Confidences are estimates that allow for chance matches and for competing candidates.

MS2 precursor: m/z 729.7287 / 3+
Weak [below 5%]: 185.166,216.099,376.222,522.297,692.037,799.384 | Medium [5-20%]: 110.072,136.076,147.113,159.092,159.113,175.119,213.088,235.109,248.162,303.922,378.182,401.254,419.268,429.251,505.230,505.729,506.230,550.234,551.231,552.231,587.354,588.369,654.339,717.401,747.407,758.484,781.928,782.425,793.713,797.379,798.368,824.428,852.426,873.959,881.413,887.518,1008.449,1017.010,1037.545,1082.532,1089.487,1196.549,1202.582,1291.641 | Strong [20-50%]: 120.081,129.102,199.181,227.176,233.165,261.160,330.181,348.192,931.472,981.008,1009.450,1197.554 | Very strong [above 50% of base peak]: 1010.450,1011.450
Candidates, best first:
#1 ILVDVEKVDWDKAWEITK (0.99)
PTMs: none | Monoisotopic mass: 2186.1623 Da | Mass error: +0.9 ppm | Backbone bonds with an ion: 9 of 17 | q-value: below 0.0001 | From protein: Glycogen phosphorylase, brain form (Pygb, Q8CI94) | Protein positions: 353-370 | Taxon: Mus musculus | Residues the ladder does not order: E6-V8, D9-K12, A13-I16
Ions assigned:
| m/z | ion |
|---|---|
| 129.102 | y1-H2O |
| 147.113 | y1 |
| 159.092 | W immonium |
| 199.181 | a2 |
| 227.176 | b2 |
| 248.162 | y2 |
| 429.251 | y7-H2O²⁺ |
| 654.339 | y16³⁺ |
| 692.037 | y17³⁺ |
| 747.407 | y6 |
| 824.428 | y13²⁺ |
| 873.959 | y14²⁺ |
| 931.472 | y15²⁺ |
| 981.008 | y16²⁺ |
| 1037.545 | y17²⁺ |
| 1291.641 | y10 |

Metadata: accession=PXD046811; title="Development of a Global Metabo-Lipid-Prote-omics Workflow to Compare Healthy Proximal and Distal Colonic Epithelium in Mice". Taxon: Mus musculus. Experimental condition: genotype: wild type; health: healthy. Enzymatic digestion was performed using trypsin. Instrument: Q Exactive HF-X, HCD.